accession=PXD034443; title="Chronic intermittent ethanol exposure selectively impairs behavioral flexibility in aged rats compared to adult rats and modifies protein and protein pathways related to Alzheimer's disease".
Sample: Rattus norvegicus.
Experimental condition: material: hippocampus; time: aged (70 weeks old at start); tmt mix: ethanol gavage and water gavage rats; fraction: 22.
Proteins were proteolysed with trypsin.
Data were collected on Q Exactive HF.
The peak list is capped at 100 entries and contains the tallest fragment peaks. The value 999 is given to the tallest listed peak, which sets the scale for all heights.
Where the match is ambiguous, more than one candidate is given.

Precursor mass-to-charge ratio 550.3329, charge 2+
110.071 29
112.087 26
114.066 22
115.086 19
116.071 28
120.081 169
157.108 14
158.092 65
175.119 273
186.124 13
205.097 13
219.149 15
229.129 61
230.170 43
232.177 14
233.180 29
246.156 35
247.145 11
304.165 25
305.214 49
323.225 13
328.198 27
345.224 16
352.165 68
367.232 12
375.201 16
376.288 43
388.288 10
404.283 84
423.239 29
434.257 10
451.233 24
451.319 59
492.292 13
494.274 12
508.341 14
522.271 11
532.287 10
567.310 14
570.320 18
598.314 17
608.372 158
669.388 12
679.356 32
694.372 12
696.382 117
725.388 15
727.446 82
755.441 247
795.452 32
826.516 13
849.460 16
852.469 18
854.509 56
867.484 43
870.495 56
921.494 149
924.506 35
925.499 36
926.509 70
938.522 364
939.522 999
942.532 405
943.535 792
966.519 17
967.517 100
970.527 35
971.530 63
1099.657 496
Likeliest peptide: [+304.2071]-VFGFVAR
Conf.: 99%
Formula: C47[13C]7H83N11[15N]2O11
Monoisotopic mass: 1098.6511 Da
Bond coverage: 5 of 6
Protein match: Tensin 3 (Tns3, A0A8I6A502)
Organism: Rattus norvegicus
Neutral mass: 1098.651 Da
Annotation: 112.09 [imm. R-NH3] | 120.08 [imm. F] | 157.11 [y1-H2O+] | 158.09 [y1-NH3+] | 175.12 [y1+] | 229.13 [y2-NH3+] | 246.16 [y2+] | 304.17 [internal GFV] | 305.21 [tag ion] | 328.20 [y3-NH3+] | 345.22 [y3+] | 352.17 [internal FGF] | 375.20 [internal GFVA] | 376.29 [a1+] | 404.28 [b1+] | 451.23 [internal FGFV] | 492.29 [y4+] | 532.29 [y5-NH3+] | 608.37 [b3+] | 679.36 [y6-NH3+] | 696.38 [y6+] | 727.45 [a4+] | 755.44 [b4+] | 826.52 [a5+] | 854.51 [b5+] | 1099.66 [p+]